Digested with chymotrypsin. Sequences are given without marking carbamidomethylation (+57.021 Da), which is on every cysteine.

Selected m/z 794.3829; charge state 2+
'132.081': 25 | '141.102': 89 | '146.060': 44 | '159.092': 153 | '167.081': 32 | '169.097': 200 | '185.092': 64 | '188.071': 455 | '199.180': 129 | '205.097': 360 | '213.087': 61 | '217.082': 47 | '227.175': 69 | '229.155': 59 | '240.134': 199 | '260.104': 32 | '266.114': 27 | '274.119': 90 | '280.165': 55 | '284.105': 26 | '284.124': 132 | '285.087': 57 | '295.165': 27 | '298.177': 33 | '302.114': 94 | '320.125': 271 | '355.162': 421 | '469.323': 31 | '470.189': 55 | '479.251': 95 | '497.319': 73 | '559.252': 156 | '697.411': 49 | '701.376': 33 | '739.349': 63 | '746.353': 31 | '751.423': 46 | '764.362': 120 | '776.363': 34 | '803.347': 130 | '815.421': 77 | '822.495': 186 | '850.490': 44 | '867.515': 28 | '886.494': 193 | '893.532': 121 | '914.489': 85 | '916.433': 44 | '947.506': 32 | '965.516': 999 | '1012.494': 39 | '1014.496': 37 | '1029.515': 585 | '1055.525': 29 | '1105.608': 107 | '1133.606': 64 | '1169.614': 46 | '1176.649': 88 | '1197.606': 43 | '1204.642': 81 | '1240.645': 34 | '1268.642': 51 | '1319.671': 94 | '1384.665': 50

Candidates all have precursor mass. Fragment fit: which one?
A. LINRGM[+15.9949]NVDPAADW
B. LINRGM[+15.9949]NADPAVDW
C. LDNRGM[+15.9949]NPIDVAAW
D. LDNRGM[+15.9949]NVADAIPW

Choice A, LINRGM[+15.9949]NVDPAADW. Matched b and y fragment ions: 11 for A, 7 for B, 1 for C and 2 for D.

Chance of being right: 99%
Peak annotations: 205.097 [y1] | 320.125 [y2] | 559.252 [y5] | 227.175 [b2] | 497.319 [b4] | 701.376 [b6] | 815.421 [b7] | 914.489 [b8] | 1029.515 [b9] | 1197.606 [b11] | 1268.642 [b12] | 302.114 [y2-H2O] | 751.423 [b7-CH4SO] | 850.490 [b8-CH4SO] | 965.516 [b9-CH4SO] | 1012.494 [b9-NH3] | 1133.606 [b11-CH4SO] | 1204.642 [b12-CH4SO] | 1319.671 [b13-CH4SO] | 199.180 [a2] | 469.323 [a4] | 886.494 [a8] | 1169.614 [a11] | 1240.645 [a12] | 240.134 [int. PAA] | 284.124 [int. DPA] | 355.162 [int. DPAA] | 159.092 [immonium W]